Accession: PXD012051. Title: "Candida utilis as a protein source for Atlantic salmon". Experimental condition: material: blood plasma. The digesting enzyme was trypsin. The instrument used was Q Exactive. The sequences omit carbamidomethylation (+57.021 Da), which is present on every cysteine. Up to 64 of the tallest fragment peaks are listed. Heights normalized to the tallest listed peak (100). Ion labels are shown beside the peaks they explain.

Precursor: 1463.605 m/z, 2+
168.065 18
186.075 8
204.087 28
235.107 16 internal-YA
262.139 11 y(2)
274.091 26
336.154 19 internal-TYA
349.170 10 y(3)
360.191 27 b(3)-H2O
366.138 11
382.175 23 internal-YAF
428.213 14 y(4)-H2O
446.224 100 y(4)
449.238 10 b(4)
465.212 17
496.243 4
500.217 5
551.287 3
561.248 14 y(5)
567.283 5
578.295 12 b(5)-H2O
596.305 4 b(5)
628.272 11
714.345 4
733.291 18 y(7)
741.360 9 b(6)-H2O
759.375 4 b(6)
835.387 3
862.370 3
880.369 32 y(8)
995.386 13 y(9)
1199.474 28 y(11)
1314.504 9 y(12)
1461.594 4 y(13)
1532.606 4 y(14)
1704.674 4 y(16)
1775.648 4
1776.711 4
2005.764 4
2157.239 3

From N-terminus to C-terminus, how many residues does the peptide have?
Its length is 27 residues.

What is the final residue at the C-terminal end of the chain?
Lysine, written K.

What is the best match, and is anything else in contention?
LTYAFYYGGDAGDAFDGFDFGDDPSDK
Probability: 99%
Could also be: none close

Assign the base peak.
Peak m/z 446.224 -> y(4): the last 4 residues (PSDK), charge 1+.

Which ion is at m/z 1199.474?
The m/z 1199.474 peak is y(11), meaning the last 11 residues (GFDFGDDPSDK), charge 1+.